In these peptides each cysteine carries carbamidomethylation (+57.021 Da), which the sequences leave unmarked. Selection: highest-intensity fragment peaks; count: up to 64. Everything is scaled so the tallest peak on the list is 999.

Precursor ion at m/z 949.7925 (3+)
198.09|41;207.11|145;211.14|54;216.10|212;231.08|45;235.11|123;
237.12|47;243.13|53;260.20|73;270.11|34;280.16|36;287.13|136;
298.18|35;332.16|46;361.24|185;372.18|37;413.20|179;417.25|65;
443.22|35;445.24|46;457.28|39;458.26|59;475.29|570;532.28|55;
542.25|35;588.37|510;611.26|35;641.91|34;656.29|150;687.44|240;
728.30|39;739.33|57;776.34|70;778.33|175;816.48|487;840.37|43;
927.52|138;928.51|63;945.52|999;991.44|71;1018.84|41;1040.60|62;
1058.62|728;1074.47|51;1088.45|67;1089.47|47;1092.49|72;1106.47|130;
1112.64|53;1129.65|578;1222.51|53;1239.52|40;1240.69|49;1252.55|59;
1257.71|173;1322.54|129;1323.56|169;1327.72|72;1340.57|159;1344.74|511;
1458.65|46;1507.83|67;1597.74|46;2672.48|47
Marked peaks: 260.20: y2 | 361.24: y3 | 475.29: y4 | 588.37: y5 | 687.44: y6 | 816.48: y7 | 945.52: y8 | 1058.62: y9 | 1129.65: y10 | 1257.71: y11 | 1344.74: y12 | 235.11: b2 | 332.16: b3 | 445.24: b4 | 532.28: b5 | 776.34: b7 | 991.44: b9 | 1092.49: b10 | 1239.52: b11 | 1340.57: b12 | 457.28: y4-H2O | 458.26: y4-NH3 | 927.52: y8-H2O | 928.51: y8-NH3 | 1040.60: y9-H2O | 1240.69: y11-NH3 | 1327.72: y12-NH3 | 1074.47: b10-H2O | 1222.51: b11-NH3 | 207.11: a2 | 417.25: a4 | 198.09: int(NT-H2O) | 211.14: int(PL) | 216.10: int(NT) | 243.13: int(LE) | 280.16: int(PLS-H2O) | 287.13: int(SQA) | 298.18: int(PLS) | 372.18: int(LEE) | 413.20: int(PLSD) | 656.29: int(PLSDEN)
Top hit: YAPLSDENTTM(+15.99)TYSQALEEVLNTLK (confidence 0.99)
Mods: oxidation on M11
Monoisotopic mass: 2846.3532 Da
Share of listed intensity explained: 83%
Order taken from the database: Y1-A2, D6-E7, N8-T9, L24-K25

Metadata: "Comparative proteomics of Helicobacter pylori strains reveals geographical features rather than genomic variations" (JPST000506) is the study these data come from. The sample: organism: Helicobacter pylori. Proteins were proteolysed with trypsin.